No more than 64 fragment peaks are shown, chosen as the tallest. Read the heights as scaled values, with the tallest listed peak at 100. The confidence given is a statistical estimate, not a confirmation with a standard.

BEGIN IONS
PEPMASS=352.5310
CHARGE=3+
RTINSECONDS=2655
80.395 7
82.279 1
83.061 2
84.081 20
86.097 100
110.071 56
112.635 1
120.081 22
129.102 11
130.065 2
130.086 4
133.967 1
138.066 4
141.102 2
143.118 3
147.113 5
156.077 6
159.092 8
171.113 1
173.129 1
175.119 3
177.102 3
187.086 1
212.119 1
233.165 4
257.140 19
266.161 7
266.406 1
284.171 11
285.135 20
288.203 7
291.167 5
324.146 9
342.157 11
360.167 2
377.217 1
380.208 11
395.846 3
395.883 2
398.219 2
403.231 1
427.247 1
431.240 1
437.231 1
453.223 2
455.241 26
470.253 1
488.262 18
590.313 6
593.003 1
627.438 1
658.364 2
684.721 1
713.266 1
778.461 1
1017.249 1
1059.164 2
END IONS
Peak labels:
147.11  y1
284.17  y2
431.24  y3
488.26  y4
658.36  y6
285.14  b2
398.22  b3
455.24  b4
129.10  y1-18
130.09  y1-17
266.16  y2-18
470.25  y4-18
380.21  b3-18
437.23  b4-18
257.14  a2
427.25  a4
143.12  internal-LG-28
171.11  internal-LG
342.16  internal-GFH
84.08  imm K-17
86.10  imm L/I
110.07  imm H
120.08  imm F
Peptide call: HFLGLGFHK (0.99)
Modifications: none; Formula: C52H74N14O10; Monoisotopic mass: 1054.5712 Da; Precursor error: -0.1 ppm; Cleavages seen: 7 of 8; Source protein: Isocitrate dehydrogenase [NAD] subunit, mitochondrial (G4V5Y0); Protein positions: 50-58; Species: Schistosoma mansoni; Precursor neutral mass: 1054.571 Da

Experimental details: Species sampled: Schistosoma mansoni. Sample conditions: material: esophageal fragment; time: adult, 45 days after mouse infection. Proteolysis: trypsin.